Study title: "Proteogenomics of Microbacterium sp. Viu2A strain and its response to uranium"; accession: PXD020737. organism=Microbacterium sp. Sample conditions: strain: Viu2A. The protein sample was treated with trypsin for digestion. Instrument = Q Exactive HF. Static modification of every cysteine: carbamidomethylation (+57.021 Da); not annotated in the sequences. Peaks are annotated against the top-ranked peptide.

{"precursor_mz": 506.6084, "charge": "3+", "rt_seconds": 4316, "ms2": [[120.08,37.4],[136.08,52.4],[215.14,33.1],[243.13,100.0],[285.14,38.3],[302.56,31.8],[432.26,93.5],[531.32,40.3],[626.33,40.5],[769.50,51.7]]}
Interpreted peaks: 432.26 y4, 531.32 y5 +V, 285.14 b2 +FH, 626.33 b5 +EVL, 120.08 immonium F, 136.08 immonium Y
Putative IDs: {"FHEVLPTYVSGIR": 0.90}
Mods: none; Monoisotopic mass: 1516.8038 Da; Precursor mass error: -0.3 ppm; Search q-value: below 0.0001; Order not shown by the fragments: F1-H2, E3-L5, P6-Y8, S10-R13